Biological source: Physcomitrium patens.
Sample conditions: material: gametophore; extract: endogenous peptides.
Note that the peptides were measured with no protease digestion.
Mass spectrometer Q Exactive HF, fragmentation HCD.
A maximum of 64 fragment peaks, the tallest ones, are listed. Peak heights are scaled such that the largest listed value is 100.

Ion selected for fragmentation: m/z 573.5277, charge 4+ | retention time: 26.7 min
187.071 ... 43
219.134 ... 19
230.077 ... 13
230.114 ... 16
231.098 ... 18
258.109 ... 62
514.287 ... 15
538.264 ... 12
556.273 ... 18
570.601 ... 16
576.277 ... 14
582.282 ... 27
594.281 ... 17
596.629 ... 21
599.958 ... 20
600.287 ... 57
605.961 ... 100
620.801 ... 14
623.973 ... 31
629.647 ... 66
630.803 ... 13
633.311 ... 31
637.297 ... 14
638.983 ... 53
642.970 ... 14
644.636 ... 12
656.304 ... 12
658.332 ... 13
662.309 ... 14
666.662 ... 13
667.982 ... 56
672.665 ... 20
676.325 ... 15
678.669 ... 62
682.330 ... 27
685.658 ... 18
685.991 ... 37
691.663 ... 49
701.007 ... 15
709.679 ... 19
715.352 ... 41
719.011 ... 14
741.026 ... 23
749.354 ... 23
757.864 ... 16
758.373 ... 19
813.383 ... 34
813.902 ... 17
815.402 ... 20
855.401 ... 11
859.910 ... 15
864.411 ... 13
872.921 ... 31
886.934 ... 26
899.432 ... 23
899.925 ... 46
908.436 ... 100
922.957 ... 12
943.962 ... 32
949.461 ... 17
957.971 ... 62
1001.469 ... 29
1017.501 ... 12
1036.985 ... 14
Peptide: AGEPGTGKDERNLGDKFNDAVT
Confidence: 90%
PTMs: none
Molecular formula: C95H151N29O37
Bonds covered: 7 of 21
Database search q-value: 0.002
Protein match: Uncharacterized protein (LOC112279575, A0A2K1KUE8)
Neutral mass: 2290.082 Da
Order not shown by the fragments: A1-E3, P4-D9, E10-D15, K16-F17, V21-T22
Peaks accounted for:
187.071 ... 43 <none>
219.134 ... 19 <y2>
230.077 ... 13 <none>
230.114 ... 16 <a3>
231.098 ... 18 <none>
258.109 ... 62 <b3>
514.287 ... 15 <none>
538.264 ... 12 <none>
556.273 ... 18 <int(PGTGKD)>
570.601 ... 16 <none>
576.277 ... 14 <none>
582.282 ... 27 <none>
594.281 ... 17 <none>
596.629 ... 21 <none>
599.958 ... 20 <none>
600.287 ... 57 <none>
605.961 ... 100 <none>
620.801 ... 14 <none>
623.973 ... 31 <none>
629.647 ... 66 <b18+++>
630.803 ... 13 <none>
633.311 ... 31 <none>
637.297 ... 14 <none>
638.983 ... 53 <none>
642.970 ... 14 <none>
644.636 ... 12 <none>
656.304 ... 12 <none>
658.332 ... 13 <none>
662.309 ... 14 <none>
666.662 ... 13 <none>
667.982 ... 56 <b19+++>
672.665 ... 20 <none>
676.325 ... 15 <none>
678.669 ... 62 <y19+++>
682.330 ... 27 <none>
685.658 ... 18 <none>
685.991 ... 37 <none>
691.663 ... 49 <b20+++>
701.007 ... 15 <none>
709.679 ... 19 <none>
715.352 ... 41 <none>
719.011 ... 14 <none>
741.026 ... 23 <none>
749.354 ... 23 <b15++>
757.864 ... 16 <none>
758.373 ... 19 <none>
813.383 ... 34 <b9>
813.902 ... 17 <none>
815.402 ... 20 <none>
855.401 ... 11 <none>
859.910 ... 15 <none>
864.411 ... 13 <none>
872.921 ... 31 <none>
886.934 ... 26 <b17++>
899.432 ... 23 <none>
899.925 ... 46 <none>
908.436 ... 100 <none>
922.957 ... 12 <none>
943.962 ... 32 <b18++>
949.461 ... 17 <none>
957.971 ... 62 <none>
1001.469 ... 29 <b19++>
1017.501 ... 12 <y19++>
1036.985 ... 14 <b20++>